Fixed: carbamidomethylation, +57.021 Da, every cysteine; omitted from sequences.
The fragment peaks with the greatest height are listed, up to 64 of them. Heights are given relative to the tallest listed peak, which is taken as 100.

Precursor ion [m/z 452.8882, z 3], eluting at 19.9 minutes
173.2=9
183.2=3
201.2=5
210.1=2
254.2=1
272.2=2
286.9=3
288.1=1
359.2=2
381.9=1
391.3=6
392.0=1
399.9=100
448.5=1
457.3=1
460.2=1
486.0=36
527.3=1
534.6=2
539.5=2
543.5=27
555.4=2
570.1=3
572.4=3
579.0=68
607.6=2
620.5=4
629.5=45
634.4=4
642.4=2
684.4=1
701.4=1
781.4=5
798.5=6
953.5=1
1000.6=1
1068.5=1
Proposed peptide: VTADGDPESGRPR (confidence 0.99)
Formula: C54H89N19O22
Calculated mass: 1355.6430 Da
Precursor mass error: -0.1 ppm
Bonds covered: 6 of 12
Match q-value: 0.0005
Precursor neutral mass: 1355.643 Da
Order taken from the database: A3-D4, G5-D6, S9-R13
Annotated peaks: 399.9 [y7 2+] | 579.0 [y11 2+] | 629.5 [y12 2+] | 486.0 [y9 2+] | 543.5 [y10 2+ or b11 2+] | 173.2 [a2] | 798.5 [y7] | 781.4 [y7-NH3] | 201.2 [b2] | 620.5 [y12-H2O 2+] | 286.9 [y5 2+] | 572.4 [y5] | 183.2 [b2-H2O] | 555.4 [y5-NH3] | 701.4 [y6]

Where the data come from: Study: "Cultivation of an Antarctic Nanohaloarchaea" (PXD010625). The sample: run type: fraction series; organism: Candidatus Nanohaloarchaeum antarcticus with Halorubrum lacusprofundi (enrichment co-culture); material: cells (whole cell protein extract); extract: SDS-PAGE gel slice, in-gel trypsin digest; fraction: gel slice 175-315 kDa. The proteins had been digested by trypsin. MS used: Orbitrap Fusion Lumos. The fragment scans are low resolution (about ±0.5 m/z).